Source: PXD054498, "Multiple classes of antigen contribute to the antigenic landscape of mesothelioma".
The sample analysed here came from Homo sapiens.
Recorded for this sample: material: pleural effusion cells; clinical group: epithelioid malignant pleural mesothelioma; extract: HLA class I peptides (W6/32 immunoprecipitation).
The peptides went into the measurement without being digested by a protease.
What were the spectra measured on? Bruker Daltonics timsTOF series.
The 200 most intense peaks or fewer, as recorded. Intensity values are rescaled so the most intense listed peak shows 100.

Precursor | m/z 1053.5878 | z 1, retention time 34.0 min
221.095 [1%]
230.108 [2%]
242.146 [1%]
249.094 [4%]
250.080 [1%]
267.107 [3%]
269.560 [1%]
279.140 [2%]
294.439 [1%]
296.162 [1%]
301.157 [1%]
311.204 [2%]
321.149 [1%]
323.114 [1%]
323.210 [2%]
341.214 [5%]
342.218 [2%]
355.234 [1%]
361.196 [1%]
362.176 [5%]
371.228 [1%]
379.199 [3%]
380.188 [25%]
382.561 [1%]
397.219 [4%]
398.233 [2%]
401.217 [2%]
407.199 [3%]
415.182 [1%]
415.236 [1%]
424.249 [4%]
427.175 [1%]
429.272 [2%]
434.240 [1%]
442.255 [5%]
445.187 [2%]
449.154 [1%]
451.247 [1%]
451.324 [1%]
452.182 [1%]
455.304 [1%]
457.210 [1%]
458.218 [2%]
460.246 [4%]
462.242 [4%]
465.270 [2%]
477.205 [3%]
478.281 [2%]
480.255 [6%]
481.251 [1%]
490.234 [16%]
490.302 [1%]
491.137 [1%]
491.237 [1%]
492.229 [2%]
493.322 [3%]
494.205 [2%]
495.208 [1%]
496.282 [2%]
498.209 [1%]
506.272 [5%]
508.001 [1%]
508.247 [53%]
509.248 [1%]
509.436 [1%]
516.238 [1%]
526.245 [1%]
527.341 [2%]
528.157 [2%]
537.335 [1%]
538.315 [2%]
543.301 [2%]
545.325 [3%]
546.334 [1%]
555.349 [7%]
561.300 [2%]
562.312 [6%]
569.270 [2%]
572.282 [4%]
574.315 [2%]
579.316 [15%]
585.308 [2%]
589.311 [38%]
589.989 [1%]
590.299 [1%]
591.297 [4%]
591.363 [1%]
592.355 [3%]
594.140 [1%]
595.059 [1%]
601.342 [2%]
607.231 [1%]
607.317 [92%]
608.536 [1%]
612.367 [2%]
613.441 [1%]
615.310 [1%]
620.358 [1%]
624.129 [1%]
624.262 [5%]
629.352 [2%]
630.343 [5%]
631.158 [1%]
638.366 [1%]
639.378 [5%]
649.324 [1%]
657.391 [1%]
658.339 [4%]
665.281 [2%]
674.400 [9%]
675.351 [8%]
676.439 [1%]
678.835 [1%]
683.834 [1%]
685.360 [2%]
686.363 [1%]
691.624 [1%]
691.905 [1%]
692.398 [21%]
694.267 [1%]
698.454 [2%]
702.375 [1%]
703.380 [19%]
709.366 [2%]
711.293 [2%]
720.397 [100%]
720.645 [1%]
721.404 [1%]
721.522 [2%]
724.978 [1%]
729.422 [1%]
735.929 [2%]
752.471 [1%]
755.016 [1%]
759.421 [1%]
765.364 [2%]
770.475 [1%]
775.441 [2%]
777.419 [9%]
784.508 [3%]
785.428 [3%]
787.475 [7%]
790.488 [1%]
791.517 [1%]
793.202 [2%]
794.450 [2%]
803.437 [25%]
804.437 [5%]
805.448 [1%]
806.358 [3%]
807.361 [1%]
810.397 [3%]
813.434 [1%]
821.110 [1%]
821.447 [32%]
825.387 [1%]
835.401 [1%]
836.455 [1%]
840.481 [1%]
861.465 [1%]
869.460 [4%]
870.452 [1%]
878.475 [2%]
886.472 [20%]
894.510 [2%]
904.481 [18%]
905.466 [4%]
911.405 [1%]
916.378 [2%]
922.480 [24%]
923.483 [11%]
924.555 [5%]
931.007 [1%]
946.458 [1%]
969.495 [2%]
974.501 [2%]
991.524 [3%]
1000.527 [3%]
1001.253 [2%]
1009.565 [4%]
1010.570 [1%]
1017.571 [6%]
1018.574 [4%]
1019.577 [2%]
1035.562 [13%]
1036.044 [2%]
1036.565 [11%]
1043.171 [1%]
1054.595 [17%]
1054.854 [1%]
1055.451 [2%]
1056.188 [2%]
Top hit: EHLQVITTL
Confidence in the match: almost certain
Mods: none
Calculated mass: 1052.5866 Da
Error: -5.8 ppm
Explained intensity: 64%
Backbone bonds with an ion: 8 of 8
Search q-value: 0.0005
Source protein: Ankycorbin (RAI14, Q9P0K7)
Neutral mass: 1052.581 Da
Order taken from the database: none
Fragment ions: internal-LQ = 242.146, b2 = 267.107, internal-LQV = 341.214, internal-LQV 13C = 342.218, internal-HLQ = 379.199, b3 = 380.188, y4-H2O = 429.272, internal-QVIT = 442.255, a4 = 480.255, a4 13C = 481.251, b4-H2O = 490.234, b4-H2O 13C = 491.237, b4 = 508.247, b4 13C = 509.248, a5 = 579.316, b5-H2O = 589.311, b5-NH3 = 590.299, b5 = 607.317, y6-NH3 = 657.391, y6 = 674.400, a6 = 692.398, b6-H2O = 702.375, b6-NH3 = 703.380, b6 = 720.397, b6 13C = 721.404, y7-NH3 = 770.475, y7 = 787.475, b7-H2O = 803.437, b7-H2O 13C = 804.437, b7-H2O 13C2 = 805.448, b7 = 821.447, b8-H2O = 904.481, b8-NH3 = 905.466, b8 = 922.480, b8 13C = 923.483, y8 = 924.555, precursor-H2O = 1035.562, precursor-H2O 13C = 1036.565